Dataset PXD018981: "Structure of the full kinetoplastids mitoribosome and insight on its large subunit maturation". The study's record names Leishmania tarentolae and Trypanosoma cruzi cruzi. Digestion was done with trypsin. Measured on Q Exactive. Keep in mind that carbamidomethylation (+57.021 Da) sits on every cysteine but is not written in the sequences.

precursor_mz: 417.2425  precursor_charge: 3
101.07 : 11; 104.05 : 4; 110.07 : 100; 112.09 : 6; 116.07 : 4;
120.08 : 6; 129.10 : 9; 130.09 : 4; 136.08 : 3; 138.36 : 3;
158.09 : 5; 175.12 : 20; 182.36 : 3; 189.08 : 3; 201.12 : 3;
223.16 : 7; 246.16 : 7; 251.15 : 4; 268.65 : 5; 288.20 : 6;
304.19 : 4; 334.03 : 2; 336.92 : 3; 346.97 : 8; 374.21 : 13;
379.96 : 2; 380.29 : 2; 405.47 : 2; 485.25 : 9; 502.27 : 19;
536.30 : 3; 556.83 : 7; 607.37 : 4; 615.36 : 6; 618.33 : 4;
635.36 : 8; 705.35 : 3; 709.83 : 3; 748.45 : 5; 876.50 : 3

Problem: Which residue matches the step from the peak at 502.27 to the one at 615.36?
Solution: The gap is 113.09, which matches leucine or isoleucine (L/I), residue mass 113.08.

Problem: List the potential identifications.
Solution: HLREVLQQAR
Certainty: secure

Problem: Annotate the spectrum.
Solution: imm H (110.07); y1 (175.12); y4 (502.27); y3 (374.21); imm Q (101.07); y4-NH3 (485.25); b5 (635.36); y2 (246.16); y9(2+) (556.83); a2 (223.16); y5 (615.36); imm R-NH3 (112.09); b6 (748.45); b4(2+) (268.65); y1-NH3 (158.09); b5-NH3 (618.33); b2 (251.15); a5 (607.37); b7 (876.50); b4 (536.30)

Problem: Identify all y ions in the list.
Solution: y1, y2, y3, y4, y5 and y9.